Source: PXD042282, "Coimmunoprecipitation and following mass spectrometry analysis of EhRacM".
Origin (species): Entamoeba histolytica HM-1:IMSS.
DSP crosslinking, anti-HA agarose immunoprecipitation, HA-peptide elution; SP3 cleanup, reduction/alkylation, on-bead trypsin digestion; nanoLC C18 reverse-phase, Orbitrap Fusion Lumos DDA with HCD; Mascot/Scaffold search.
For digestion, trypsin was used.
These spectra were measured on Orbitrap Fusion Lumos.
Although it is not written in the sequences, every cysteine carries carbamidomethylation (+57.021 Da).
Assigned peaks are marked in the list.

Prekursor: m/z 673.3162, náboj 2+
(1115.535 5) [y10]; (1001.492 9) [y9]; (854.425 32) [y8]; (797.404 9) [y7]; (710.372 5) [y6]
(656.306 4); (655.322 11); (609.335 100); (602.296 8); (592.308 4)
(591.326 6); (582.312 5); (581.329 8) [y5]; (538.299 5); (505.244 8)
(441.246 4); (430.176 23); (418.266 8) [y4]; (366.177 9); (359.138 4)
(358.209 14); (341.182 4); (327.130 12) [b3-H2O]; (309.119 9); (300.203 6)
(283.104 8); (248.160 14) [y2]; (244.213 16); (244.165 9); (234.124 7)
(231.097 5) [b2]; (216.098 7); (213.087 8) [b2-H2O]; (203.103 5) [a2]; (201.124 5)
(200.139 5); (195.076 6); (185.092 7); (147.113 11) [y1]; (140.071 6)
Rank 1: ETNFGSEYGITK, firm, 99%
Mods: none
Share of listed intensity explained: 30%
Cleavages seen: 9 of 11
Protein's organism: Entamoeba histolytica
Measured neutral mass: 1344.618 Da
Order taken from the database: E1-T2, G9-I10